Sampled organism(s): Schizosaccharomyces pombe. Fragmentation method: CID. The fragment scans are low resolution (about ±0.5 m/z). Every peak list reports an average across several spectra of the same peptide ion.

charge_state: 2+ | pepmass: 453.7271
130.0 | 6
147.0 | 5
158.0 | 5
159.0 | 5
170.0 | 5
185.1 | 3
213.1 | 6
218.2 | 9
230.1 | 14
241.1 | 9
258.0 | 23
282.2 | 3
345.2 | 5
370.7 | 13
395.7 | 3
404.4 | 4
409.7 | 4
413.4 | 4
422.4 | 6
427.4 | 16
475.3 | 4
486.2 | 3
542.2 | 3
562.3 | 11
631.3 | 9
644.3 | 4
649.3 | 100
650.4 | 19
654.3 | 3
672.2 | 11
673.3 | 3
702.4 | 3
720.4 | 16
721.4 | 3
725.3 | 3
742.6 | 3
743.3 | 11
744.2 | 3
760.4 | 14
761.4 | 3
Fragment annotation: y(1) +K 147.0 | y(2) +A 218.2 | y(3) +W 404.4 | y(5) +SA 562.3 | y(6) +S 649.3 | y(7) +A 720.4 | b(3) +WAS 345.2 | b(7) 760.4 | y(6)-H2O 631.3 | y(7)-H2O 702.4 | b(2)-NH3 241.1 | a(2) 230.1 | y(6) 13C 650.4 | y(7) 13C 721.4 | b(7) 13C 761.4
Top candidate: WASSAWAK, secure, 99%
Mods: none
Share of listed intensity explained: 59%
Cleavages seen: 6 of 7
Residues whose order the peaks leave open: S4-A5